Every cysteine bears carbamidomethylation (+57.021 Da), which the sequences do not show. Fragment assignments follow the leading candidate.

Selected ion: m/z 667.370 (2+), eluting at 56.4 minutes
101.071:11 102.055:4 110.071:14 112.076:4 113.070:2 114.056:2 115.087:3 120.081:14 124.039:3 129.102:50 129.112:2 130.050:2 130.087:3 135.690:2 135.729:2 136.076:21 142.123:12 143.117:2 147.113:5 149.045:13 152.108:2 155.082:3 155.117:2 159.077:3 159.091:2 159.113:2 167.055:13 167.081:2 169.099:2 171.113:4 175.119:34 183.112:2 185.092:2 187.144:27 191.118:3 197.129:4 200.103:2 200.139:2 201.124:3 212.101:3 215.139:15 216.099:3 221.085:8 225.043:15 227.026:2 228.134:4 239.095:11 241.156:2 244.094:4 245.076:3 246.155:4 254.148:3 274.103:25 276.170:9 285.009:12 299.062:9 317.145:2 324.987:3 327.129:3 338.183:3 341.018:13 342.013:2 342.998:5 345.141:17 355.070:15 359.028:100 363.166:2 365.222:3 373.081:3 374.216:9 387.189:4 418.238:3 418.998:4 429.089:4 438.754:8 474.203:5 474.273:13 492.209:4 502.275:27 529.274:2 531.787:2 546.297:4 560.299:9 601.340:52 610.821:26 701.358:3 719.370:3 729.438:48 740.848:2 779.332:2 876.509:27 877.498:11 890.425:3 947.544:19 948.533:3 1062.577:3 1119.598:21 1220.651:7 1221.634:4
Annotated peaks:
* 175.119 = y1 +R
* 246.155 = y2 +A
* 374.216 = y3 +Q
* 502.275 = y4 +Q
* 601.340 = y5 +V
* 729.438 = y6 +K
* 365.222 = y6 2+
* 876.509 = y7 +F
* 438.754 = y7 2+
* 947.544 = y8 +A
* 474.273 = y8 2+
* 1062.577 = y9 +D
* 531.787 = y9 2+
* 1119.598 = y10 +G
* 560.299 = y10 2+
* 1220.651 = y11 +T
* 610.821 = y11 2+
* 215.139 = b2 +IT
* 387.189 = b4 +GD
* 197.129 = b2-H2O
* 254.148 = b3-H2O
* 187.144 = a2
* 159.077 = internal-TG
* 200.103 = internal-QA
* 200.139 = internal-VQ-CO
* 228.134 = internal-VQ
* 244.094 = internal-GDA
* 274.103 = internal-TGD
* 276.170 = internal-FK
* 345.141 = internal-TGDA
* 101.071 = immonium Q
* 120.081 = immonium F
Proposed peptide: ITGDAFKVQQAR
Estimated confidence: 0.90
Molecular formula: C58H96N18O18; Calculated mass: 1332.7150 Da; Source protein: Far upstream element-binding protein 3 (FUBP3, Q96I24); Precursor neutral mass: 1332.725 Da

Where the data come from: Sample from Homo sapiens. Conditions of this sample: material: peripheral blood mononuclear cells; treatment: untreated control; extract: nuclear proteins; method: Q Exactive LC-MS/MS. For digestion, trypsin was used. The peptide ions were fragmented by HCD.